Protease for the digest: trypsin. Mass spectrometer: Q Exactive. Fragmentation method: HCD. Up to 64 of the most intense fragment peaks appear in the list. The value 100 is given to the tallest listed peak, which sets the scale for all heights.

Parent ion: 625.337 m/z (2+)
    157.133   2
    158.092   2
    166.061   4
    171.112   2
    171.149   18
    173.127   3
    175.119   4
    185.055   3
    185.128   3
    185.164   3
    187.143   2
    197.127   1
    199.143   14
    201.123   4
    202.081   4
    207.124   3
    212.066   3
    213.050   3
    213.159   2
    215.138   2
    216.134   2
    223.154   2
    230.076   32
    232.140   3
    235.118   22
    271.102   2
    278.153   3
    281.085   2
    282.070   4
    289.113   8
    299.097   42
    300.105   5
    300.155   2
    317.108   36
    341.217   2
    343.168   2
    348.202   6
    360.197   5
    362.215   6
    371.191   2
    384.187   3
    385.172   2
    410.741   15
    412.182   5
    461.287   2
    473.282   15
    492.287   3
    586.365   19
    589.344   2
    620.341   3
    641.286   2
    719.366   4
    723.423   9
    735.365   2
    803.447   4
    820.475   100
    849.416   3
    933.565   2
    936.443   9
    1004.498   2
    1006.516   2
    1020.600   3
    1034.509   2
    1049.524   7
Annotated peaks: y1 175.119, y2 232.140, y3 360.197, y4 473.282, y5 586.365, y6 723.423, y6^2 362.215, y7 820.475, y7^2 410.741, y8 933.565, y9 1020.600, b2 230.076, b3 317.108, y1-NH3 158.092, y3-NH3 343.168, y7-NH3 803.447, b2-H2O 212.066, b2-NH3 213.050, b3-H2O 299.097, b4-H2O 412.182, a2 202.081, a3 289.113, int SI-CO 173.127, int SI 201.123, int PH-CO 207.124, int PH 235.118, int IPH 348.202, int IPHI 461.287, int PHIIQ 589.344
Hits:
1. DNSIPHIIQGR, 99%
Formula: C53H88N18O17
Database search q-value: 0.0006
Order not fixed by the main ion series: D1-N2